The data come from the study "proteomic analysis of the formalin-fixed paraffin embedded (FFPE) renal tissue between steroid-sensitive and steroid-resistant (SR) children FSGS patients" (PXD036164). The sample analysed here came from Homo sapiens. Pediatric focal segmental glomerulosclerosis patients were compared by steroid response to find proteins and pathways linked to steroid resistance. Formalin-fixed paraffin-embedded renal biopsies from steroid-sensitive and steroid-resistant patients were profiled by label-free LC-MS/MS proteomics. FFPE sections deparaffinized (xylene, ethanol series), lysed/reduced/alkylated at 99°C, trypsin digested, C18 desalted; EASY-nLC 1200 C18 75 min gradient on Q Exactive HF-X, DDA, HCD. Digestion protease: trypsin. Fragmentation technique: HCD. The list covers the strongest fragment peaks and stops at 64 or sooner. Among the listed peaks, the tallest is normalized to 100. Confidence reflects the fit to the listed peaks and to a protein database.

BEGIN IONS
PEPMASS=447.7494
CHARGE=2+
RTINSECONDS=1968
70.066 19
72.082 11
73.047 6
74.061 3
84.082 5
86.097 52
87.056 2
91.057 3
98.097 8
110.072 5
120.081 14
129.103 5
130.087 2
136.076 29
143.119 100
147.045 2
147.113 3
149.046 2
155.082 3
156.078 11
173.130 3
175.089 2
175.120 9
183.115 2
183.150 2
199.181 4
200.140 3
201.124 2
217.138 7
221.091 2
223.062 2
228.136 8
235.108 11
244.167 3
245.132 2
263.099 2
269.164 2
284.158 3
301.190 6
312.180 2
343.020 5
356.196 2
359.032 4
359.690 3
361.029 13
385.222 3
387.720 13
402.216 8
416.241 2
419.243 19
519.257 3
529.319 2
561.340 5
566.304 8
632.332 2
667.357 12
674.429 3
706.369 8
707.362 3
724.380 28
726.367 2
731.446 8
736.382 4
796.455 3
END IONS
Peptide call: (+57.02)-LGTFPFR, 85%
PTMs: carbamidomethylation on the N-terminus
Mass error: +9.3 ppm
Intensity explained: 58%
Bond coverage: 5 of 6
Taxon: Homo sapiens
Order not shown by the fragments: P5-F6
Matched peaks: 175.120 is y1 +R, 419.243 is y3 +PF, 566.304 is y4 +F, 667.357 is y5 +T, 724.380 is y6 +G, 228.136 is b2 +(+57.02)-LG, 402.216 is y3-NH3, 706.369 is y6-H2O, 707.362 is y6-NH3, 143.119 is a1, 200.140 is a2, 301.190 is a3, 245.132 is int(FP), 70.066 is immonium P, 74.061 is immonium T, 86.097 is immonium L/I, 120.081 is immonium F